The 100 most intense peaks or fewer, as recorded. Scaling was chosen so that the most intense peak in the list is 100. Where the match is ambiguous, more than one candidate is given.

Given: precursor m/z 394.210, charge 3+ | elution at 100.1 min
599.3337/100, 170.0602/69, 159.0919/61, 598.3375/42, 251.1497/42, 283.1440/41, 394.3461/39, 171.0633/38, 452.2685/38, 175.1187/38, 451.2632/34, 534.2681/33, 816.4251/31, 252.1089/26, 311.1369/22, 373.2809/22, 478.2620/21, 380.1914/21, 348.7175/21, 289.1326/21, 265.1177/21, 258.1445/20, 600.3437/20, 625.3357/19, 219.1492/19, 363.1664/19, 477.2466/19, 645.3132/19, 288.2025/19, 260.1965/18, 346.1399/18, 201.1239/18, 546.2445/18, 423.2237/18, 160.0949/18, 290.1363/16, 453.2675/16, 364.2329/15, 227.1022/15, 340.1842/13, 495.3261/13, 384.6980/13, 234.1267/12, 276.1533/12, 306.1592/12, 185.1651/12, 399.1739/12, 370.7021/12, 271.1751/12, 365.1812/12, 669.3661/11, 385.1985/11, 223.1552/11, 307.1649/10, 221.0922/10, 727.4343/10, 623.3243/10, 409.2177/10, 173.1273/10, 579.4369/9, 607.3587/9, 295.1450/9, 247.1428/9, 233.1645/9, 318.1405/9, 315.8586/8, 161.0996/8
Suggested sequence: IGGHFFVFEK
Confidence: 90%
Matched intensity: 11%
Cleavages seen: 6 of 9
Neutral mass: 1179.608 Da
Interpreted peaks:
ion	m/z
y9++	534.2681
y6	816.4251
y2-H2O	258.1445
y7++	477.2466
y3	423.2237
y2	276.1533
b7-H2O++	370.7021
y5	669.3661

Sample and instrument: The sample was prepared from Aquifex aeolicus. Sample details: strain: VF5; material: cells; medium: SME mineral medium with thiosulfate under H2/CO2; time: late exponential phase; extract: total protein extract (5% SDS), S-Trap digestion. Proteins were proteolysed with trypsin. Spectra were recorded on Q Exactive using HCD fragmentation.